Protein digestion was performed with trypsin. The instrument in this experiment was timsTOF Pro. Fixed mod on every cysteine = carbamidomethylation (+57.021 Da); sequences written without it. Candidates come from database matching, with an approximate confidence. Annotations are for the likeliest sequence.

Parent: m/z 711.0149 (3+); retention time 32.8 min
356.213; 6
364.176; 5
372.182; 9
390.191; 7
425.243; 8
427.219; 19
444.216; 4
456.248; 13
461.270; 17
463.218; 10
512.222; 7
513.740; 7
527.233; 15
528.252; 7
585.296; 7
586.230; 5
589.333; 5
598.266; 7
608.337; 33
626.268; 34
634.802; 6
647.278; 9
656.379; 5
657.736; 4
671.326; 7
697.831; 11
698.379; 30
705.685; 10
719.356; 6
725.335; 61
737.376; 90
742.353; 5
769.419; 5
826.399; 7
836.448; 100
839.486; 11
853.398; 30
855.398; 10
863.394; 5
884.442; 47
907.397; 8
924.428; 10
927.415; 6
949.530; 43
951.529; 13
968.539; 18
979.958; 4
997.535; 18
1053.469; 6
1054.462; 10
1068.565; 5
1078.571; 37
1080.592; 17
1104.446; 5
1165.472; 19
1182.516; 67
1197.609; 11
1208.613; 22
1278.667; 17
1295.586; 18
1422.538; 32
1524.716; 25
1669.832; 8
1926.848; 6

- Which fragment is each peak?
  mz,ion
461.270,y5
608.337,y6
737.376,y7
836.448,y8
949.530,y9
1078.571,y10
1278.667,y12
512.222,b5
626.268,b6
725.335,b7
853.398,b8
924.428,b9
1053.469,b10
527.233,b10++
1182.516,b11
1295.586,b12
697.831,b13++
719.356,y7-H2O
907.397,b9-NH3
1165.472,b11-NH3

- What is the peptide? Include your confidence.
  VHGMSNVQAEELVEFASGVK - very strong, 99%

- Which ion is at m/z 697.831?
  Ion b13++ is the peak at m/z 697.831: the first 13 residues (VHGMSNVQAEELV), charge 2+.

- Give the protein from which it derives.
  ATP synthase subunit alpha (PDIGIT_LOCUS2153, A0A9W4U388), residues 85 to 104.

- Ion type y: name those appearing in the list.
  y5, y6, y7, y8, y9, y10 and y12.

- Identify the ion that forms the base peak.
  The ion observed at m/z 836.448 is y8. It represents the last 8 residues (VEFASGVK), charge 1+.